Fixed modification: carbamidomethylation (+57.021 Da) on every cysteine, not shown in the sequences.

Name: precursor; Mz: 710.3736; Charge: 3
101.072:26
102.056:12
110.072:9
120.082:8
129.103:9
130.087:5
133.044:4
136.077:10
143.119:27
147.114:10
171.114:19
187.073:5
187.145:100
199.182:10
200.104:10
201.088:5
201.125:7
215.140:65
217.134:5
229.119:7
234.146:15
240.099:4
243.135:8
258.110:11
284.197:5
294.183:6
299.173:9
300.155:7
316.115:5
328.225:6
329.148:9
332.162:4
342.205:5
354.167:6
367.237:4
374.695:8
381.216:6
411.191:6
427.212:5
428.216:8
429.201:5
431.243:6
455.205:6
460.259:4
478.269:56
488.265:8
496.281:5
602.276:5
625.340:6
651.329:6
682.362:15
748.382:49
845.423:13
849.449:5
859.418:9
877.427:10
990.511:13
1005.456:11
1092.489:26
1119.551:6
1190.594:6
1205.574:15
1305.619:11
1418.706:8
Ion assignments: y1 +K 147.11, y2 +F 294.18, y3 +H 431.24, y4 +G 488.27, y5 +Y 651.33, y6 +P 748.38, y6^2 374.70, y7 +E 877.43, y8 +L 990.51, y9 +E 1119.55, y10 +A 1190.59, y11 +D 1305.62, y12 +L 1418.71, b2 +VA 171.11, b3 +Q 299.17, b4 +E 428.22, y1-18 129.10, y1-17 130.09, y7-18 859.42, b4-17 411.19, a2 143.12, internal-LGI 284.20, internal-ELG 300.16, internal-DAE 316.12, internal-AQE 329.15, internal-ILD 342.21, internal-LDAE 429.20, internal-PYGH 455.21, internal-PYGHF 602.28, Q immonium 101.07, E immonium 102.06, H immonium 110.07, F immonium 120.08, Y immonium 136.08
Best candidate: VAQELGILDAELEPYGHFK (confident)
PTMs: none
Error: +7.0 ppm
Matched intensity: 44%
Bond coverage: 15 of 18
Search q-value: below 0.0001
Species: Candida albicans
Residues whose order the peaks leave open: V1-A2, L5-I7

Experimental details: The origin of the sample is Candida albicans. Sample conditions: material: isolated mitochondria; extract: FASP trypsin digest. Enzyme: trypsin. Which instrument and fragmentation? LTQ Orbitrap Elite and HCD.